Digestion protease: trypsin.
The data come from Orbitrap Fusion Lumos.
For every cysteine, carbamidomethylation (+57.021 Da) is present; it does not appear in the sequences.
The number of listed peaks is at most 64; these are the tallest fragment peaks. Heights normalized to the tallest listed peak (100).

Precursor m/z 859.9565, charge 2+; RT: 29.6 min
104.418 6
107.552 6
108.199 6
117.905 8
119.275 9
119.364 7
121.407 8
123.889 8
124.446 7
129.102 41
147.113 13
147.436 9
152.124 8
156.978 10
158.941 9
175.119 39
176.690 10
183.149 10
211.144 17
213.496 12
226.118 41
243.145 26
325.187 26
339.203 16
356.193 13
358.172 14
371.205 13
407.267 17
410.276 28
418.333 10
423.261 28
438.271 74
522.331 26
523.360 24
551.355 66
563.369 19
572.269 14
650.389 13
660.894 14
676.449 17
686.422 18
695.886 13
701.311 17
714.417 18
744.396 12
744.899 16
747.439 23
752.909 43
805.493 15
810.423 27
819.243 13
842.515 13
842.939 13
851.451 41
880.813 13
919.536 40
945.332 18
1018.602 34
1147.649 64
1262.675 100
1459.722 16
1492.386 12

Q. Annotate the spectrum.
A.
y10 1262.675
y9 1147.649
y12(2+) 752.909
precursor-NH3(2+) 851.451
y7 919.536
y1 175.119
y8 1018.602
y13(2+) 810.423
y4 563.369
y5 676.449
b6 701.311
y12-NH3(2+)+i 744.899
y6 805.493
internal DNK 358.172
b5 572.269
y11(2+) 695.886
y12-NH3(2+) 744.396

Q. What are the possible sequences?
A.
* VDNKDEVNELFIKR, probability 0.99

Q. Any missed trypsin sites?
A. Yes, 2; the enzyme did not cut after K4 and K13.